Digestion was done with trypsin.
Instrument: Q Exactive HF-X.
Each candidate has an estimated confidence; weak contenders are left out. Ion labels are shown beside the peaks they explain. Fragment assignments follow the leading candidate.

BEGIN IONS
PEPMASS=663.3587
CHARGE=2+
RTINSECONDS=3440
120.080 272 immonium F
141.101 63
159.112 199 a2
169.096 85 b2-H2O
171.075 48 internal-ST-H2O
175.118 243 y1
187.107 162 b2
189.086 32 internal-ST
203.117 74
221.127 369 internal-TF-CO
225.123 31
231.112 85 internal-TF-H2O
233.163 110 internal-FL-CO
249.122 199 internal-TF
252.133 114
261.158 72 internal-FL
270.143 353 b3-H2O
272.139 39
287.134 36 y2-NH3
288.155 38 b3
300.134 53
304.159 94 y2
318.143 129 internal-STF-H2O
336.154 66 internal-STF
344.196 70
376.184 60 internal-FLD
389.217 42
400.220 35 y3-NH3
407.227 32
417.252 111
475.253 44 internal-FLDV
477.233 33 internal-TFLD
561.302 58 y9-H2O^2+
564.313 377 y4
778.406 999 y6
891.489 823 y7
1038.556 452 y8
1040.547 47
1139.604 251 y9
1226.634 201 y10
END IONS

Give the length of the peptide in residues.
The peptide has 11 residues.

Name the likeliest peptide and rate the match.
VSTFLDVFIER [0.99]